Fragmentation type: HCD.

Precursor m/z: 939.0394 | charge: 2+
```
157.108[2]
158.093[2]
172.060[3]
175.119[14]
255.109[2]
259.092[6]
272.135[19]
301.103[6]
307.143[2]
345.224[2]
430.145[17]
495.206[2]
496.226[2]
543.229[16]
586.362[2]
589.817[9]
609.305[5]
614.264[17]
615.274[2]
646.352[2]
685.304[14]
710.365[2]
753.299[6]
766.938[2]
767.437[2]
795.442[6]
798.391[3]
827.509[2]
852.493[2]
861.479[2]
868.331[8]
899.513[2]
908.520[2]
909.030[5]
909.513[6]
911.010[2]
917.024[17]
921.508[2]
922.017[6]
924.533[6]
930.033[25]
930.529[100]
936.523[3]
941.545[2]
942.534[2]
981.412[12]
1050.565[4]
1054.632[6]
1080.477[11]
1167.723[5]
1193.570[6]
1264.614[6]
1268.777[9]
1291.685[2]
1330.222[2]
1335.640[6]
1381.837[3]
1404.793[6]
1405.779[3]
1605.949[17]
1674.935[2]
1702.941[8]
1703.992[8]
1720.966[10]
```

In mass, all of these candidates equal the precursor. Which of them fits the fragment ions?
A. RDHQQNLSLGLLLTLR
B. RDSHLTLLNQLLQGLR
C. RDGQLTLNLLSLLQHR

B. Matches among the b and y ions: 6 for A, 23 for B and 5 for C.

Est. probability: 0.99
Interpreted peaks:
m/z 157.108: y1-H2O
m/z 158.093: y1-NH3
m/z 175.119: y1
m/z 255.109: b2-NH3
m/z 272.135: b2
m/z 345.224: y3
m/z 496.226: b4
m/z 586.362: y5
m/z 589.817: b10²⁺
m/z 609.305: b5
m/z 646.352: b11²⁺
m/z 710.365: b6
m/z 766.938: b13²⁺
m/z 767.437: b13²⁺+i
m/z 795.442: b14²⁺
m/z 827.509: y7
m/z 924.533: y8-NH3
m/z 930.033: p-H2O²⁺
m/z 930.529: p-NH3²⁺
m/z 936.523: b8
m/z 941.545: y8
m/z 1050.565: b9
m/z 1054.632: y9
m/z 1167.723: y10
m/z 1268.777: y11
m/z 1381.837: y12
m/z 1404.793: b12
m/z 1605.949: y14
m/z 1702.941: b15
m/z 1720.966: y15